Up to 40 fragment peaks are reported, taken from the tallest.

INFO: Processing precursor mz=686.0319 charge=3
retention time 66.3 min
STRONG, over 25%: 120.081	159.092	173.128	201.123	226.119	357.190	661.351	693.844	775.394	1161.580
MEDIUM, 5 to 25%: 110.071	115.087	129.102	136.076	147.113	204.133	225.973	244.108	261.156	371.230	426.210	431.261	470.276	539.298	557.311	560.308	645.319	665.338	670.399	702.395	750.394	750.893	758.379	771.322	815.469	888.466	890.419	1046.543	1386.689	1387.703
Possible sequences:
- SIIGWLPQDGTINTEGLGGK (confidence 99%)
Elemental formula: C91H146N24O30
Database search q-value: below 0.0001
Measured neutral mass: 2055.074 Da
Residues the ladder does not order: S1-I2, I3-G4, G10-T11, G16-L17
Labelled peaks:
  129.102 y1-H2O+
  147.113 y1+
  159.092 imm(W)
  173.128 a2+
  201.123 b2+
  204.133 y2+
  226.119 internal PQ
  244.108 internal GW
  261.156 y3+
  357.190 internal IGW
  371.230 b4+
  431.261 y5+
  470.276 internal IIGW
  539.298 b5-H2O+
  557.311 b5+
  560.308 y6+
  645.319 y13++
  661.351 y7+
  670.399 b6+
  693.844 y14++
  750.394 y15++
  750.893 y15++ 13C
  758.379 y8-NH3+
  775.394 y8+
  888.466 y9+
  1046.543 y11+
  1161.580 y12+
  1386.689 y14+
  1387.703 y14+ 13C

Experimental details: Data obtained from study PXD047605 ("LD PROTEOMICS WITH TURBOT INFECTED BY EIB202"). The sample material stems from Scophthalmus maximus. The sample: material: liver lipid droplets; time: 48 hours post-injection; treatment: PBS injection (control). Digested with trypsin. The measurements used Q Exactive HF as the mass spectrometer and HCD for fragmentation.